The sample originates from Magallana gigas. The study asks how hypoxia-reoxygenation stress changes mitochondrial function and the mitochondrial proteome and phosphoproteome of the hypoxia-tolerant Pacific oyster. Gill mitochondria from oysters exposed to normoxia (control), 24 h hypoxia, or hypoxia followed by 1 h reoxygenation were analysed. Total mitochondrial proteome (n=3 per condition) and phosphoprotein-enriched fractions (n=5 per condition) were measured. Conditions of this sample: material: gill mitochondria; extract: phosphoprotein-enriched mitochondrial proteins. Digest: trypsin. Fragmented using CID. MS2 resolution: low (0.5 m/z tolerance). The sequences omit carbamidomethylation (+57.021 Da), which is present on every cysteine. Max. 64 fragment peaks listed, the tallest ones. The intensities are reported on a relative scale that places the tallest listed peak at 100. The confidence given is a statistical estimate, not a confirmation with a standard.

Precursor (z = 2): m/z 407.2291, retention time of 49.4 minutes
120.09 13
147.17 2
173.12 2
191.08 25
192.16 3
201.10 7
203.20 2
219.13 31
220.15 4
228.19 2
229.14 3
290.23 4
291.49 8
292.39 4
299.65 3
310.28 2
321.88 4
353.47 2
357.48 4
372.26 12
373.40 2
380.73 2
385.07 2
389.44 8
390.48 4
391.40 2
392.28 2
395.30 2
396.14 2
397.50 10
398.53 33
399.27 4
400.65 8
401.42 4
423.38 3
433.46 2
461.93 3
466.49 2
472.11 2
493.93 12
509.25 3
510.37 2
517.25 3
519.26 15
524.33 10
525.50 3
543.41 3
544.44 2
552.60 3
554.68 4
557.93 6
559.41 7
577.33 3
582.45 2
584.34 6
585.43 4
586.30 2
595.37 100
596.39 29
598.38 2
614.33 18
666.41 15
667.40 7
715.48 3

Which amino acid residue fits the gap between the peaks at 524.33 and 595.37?
The peaks are 71.04 apart, matching alanine (A) with residue mass 71.04.

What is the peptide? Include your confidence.
FAATLYK
ID confidence: 0.99
Could also be: none in contention

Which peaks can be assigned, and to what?
y1 = 147.17; a2 = 191.08; b2-H2O = 201.10; b2 = 219.13; b3 = 290.23; y2 = 310.28; precursor-H2O++ = 398.53; y3 = 423.38; y4 = 524.33; y4 isotope = 525.50; y5-H2O = 577.33; y5 = 595.37; y5 isotope = 596.39; y6 = 666.41; b6 = 667.40

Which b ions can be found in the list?
b2, b3 and b6.